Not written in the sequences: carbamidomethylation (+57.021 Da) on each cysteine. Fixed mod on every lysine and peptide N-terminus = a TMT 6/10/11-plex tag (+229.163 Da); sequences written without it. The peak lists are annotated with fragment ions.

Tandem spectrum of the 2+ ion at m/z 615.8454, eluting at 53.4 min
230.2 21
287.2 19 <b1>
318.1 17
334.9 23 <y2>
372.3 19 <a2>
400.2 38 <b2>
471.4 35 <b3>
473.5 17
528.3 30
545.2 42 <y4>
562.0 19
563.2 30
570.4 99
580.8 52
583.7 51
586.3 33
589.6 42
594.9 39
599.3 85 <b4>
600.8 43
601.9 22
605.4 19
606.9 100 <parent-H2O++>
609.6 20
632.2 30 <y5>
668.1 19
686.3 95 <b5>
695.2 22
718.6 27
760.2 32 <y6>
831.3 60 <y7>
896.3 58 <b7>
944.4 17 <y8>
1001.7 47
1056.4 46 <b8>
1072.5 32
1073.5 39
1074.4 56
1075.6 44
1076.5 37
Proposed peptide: GLAQSPLCR
Match confidence: very strong, 99%
Chemical formula: C49[13C]4H92N15[15N]O15S | Calculated mass: 1229.6753 Da | Precursor error: +0.7 ppm | Precursor neutral mass: 1229.676 Da | Residues the ladder does not order: P6-L7

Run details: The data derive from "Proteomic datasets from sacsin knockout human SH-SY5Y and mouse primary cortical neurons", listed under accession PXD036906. Organism of origin: Mus musculus. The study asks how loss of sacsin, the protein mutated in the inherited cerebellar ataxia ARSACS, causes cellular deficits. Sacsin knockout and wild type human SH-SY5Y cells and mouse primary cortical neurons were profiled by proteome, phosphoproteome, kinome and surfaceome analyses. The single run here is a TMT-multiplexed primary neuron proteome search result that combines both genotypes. Protein cleavage by trypsin. The data were collected using CID fragmentation. Fragment tolerance: 0.5 m/z.